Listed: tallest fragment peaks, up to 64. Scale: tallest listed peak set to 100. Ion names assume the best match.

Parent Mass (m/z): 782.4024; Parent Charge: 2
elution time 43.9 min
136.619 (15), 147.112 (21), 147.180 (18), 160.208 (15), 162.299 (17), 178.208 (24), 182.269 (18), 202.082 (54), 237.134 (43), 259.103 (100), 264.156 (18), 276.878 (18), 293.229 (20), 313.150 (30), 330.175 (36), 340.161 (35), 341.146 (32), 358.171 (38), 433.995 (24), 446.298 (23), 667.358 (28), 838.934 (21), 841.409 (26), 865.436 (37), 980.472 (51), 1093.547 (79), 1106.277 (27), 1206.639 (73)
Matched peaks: 147.112 y1 | 446.298 y4 | 865.436 y7 | 980.472 y8 | 1093.547 y9 | 1206.639 y10 | 202.082 b2 | 259.103 b3 | 358.171 b4 | 340.161 b4-H2O | 341.146 b4-NH3 | 330.175 a4
Peptide candidates:
#1 SNGVILDNW(+3.99)DLSVK (0.85)
Chemical formula: C68H110N18O24; Monoisotopic mass: 1562.7940 Da; Matched intensity: 62%; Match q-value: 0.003; Protein match: OmpA/MotB domain protein (Fjoh_2921, A5FFS2); Position in protein: 194-207; Measured neutral mass: 1562.790 Da

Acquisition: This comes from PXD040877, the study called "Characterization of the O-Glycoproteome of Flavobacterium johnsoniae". The sample was sourced from Flavobacterium johnsoniae UW101. Sample conditions: strain: UW101; extract: SDS-PAGE gel bands, trypsin digest. Digestion of the proteins employed trypsin. Tandem mass spectra were obtained on Orbitrap Fusion Lumos.